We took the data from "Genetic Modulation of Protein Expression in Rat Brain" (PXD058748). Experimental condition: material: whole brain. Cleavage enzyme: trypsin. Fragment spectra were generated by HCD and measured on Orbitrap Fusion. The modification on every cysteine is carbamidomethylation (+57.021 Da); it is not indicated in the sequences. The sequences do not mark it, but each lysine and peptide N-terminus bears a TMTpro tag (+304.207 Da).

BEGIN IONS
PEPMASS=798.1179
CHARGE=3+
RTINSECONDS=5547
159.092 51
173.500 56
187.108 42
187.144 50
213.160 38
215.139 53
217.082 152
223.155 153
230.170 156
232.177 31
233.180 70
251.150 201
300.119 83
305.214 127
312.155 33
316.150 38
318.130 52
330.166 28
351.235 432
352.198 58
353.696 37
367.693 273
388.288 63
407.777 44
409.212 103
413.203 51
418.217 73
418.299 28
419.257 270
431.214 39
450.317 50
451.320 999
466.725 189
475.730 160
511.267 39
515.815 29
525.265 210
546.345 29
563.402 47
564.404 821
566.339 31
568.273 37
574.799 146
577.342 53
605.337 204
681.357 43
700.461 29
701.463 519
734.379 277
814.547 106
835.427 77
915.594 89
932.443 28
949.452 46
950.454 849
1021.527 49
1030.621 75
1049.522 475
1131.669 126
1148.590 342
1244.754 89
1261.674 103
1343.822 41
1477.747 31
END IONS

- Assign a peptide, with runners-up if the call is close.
  NWETDVVLTDTLHLK
Confidence: high
Next best: none close

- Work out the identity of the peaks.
  imm(W) at 159.092; int(LT-28) at 187.144; int(VL) at 213.160; int(LT) at 215.139; int(TD) at 217.082; int(LH-28) at 223.155; int(LH) at 251.150; int(TDT-18) at 300.119; cleaved tag at 305.214; int(LTD-18) at 312.155; int(TDV) at 316.150; int(TDT) at 318.130; int(LTD) at 330.166; y3(2+) at 351.235; int(TLH) at 352.198; y4(2+) at 407.777; b1 at 419.257; int(LTDT) at 431.214; y1 at 451.320; y6(2+) at 515.815; y2 at 564.404; y7(2+) at 566.339; a2 at 577.342; b2 at 605.337; y3 at 701.463; b3 at 734.379; y4 at 814.547; b4 at 835.427; y5 at 915.594; b5-18 at 932.443; b5 at 950.454; a6 at 1021.527; y6 at 1030.621; b6 at 1049.522; y7 at 1131.669; b7 at 1148.590; y8 at 1244.754; b8 at 1261.674; y9 at 1343.822; b10 at 1477.747

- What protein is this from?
  Nitric oxide synthase 1 (Nos1, P29476), residues 305 to 319.

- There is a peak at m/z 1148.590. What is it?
  That peak, m/z 1148.590, is b7: the first 7 residues (NWETDVV), charge 1+.

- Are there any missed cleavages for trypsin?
  None were missed.

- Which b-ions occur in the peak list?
  b1, b2, b3, b4, b5, b6, b7, b8 and b10.